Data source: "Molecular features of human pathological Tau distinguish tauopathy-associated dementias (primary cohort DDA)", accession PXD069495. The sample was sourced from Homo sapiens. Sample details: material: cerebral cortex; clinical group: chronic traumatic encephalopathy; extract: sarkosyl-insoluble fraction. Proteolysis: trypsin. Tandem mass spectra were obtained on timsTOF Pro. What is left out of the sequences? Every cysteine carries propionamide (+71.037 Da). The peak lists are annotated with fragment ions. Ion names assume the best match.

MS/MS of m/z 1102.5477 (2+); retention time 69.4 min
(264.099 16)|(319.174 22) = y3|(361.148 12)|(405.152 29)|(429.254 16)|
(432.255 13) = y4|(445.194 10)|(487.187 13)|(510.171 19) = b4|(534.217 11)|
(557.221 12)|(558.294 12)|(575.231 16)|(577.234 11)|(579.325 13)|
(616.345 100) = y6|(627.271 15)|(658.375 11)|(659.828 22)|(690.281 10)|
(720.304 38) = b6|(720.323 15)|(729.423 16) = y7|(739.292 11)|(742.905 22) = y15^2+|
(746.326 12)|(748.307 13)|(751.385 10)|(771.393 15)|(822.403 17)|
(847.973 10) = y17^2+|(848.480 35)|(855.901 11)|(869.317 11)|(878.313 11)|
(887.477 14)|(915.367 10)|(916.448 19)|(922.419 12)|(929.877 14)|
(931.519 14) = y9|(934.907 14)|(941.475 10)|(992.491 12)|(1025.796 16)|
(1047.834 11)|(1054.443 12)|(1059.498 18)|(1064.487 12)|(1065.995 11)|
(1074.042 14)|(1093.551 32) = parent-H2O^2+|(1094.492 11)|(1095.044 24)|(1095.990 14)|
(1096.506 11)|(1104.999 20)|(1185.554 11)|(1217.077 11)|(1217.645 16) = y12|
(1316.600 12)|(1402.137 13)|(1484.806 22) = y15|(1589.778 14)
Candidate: SM[Oxidation]CTPLPVAAQSTTLPSLSGR [0.90]
Modified residues: oxidation on M2 | Precursor error: -7.6 ppm | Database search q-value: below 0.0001 | Source protein: Leucine-rich repeat-containing protein 7 (LRRC7, Q96NW7) | Species: Homo sapiens